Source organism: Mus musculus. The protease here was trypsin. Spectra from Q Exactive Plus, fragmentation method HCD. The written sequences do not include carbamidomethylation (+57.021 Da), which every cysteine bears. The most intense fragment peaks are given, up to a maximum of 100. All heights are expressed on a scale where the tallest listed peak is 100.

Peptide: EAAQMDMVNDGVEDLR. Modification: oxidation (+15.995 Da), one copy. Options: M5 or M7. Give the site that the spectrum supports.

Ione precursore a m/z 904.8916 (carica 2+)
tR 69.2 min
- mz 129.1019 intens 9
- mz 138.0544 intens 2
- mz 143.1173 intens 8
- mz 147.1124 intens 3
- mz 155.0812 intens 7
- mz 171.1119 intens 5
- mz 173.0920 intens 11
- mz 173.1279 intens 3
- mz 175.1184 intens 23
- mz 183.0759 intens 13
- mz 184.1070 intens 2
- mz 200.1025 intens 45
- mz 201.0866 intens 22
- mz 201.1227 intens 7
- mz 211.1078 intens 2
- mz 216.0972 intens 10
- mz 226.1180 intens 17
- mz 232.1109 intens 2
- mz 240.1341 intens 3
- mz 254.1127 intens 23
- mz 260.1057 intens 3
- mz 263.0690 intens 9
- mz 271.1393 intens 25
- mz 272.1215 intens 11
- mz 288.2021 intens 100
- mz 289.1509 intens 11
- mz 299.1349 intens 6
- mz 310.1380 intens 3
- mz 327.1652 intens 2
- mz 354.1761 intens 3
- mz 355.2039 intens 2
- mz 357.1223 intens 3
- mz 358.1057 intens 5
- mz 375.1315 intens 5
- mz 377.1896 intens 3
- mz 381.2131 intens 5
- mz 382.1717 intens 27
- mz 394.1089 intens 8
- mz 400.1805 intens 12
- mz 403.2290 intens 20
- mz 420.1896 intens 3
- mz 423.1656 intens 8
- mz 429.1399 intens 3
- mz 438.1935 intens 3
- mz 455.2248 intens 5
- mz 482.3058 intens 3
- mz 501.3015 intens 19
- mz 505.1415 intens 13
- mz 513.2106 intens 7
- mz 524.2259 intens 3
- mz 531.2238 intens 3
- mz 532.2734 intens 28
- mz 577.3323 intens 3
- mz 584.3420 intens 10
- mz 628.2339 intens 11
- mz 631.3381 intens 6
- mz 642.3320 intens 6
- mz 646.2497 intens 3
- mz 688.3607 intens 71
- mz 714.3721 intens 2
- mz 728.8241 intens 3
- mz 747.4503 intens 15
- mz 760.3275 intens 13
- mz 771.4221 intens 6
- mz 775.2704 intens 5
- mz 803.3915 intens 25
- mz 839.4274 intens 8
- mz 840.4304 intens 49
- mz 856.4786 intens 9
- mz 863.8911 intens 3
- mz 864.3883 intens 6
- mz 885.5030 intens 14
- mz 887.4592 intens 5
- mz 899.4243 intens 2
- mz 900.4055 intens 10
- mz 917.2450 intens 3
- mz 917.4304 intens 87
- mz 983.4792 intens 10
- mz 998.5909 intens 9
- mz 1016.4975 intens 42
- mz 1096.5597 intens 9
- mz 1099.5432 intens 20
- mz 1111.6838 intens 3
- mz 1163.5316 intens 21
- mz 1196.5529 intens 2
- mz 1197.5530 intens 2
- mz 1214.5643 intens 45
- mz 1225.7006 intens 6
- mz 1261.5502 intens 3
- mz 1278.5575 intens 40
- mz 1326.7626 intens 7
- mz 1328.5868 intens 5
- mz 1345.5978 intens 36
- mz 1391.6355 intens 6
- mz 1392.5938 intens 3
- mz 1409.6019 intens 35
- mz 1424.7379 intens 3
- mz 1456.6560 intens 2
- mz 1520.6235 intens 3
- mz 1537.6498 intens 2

ion(s): b5 at 531.2238, y10 at 1163.5316 and y11 at 1278.5575 | fits: M7 | does not fit: M5. It sits on M7: EAAQMDM(+15.99)VNDGVEDLR.

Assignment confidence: 0.99
Fragment assignments: 173.0920 is a2, 175.1184 is y1, 183.0759 is b2-H2O, 200.1025 is AQ internal, 201.0866 is b2, 232.1109 is QM-CO internal, 254.1127 is b3-H2O, 260.1057 is QM internal, 263.0690 is DM(+15.99) internal, 271.1393 is AAQ internal, 272.1215 is b3, 288.2021 is y2, 375.1315 is QMD internal, 382.1717 is b4-H2O, 394.1089 is MDM(+15.99) internal, 400.1805 is b4, 403.2290 is y3, 513.2106 is b5-H2O, 531.2238 is b5, 532.2734 is y4, 628.2339 is b6-H2O, 631.3381 is y5, 646.2497 is b6, 688.3607 is y6, 760.3275 is y13-H2O^2, 775.2704 is b7-H2O, 803.3915 is y7, 899.4243 is y8-H2O, 900.4055 is y8-NH3, 917.4304 is y8, 1016.4975 is y9, 1163.5316 is y10, 1214.5643 is y11-CH4SO, 1278.5575 is y11, 1345.5978 is y12-CH4SO, 1409.6019 is y12, 1520.6235 is y13-NH3, 1537.6498 is y13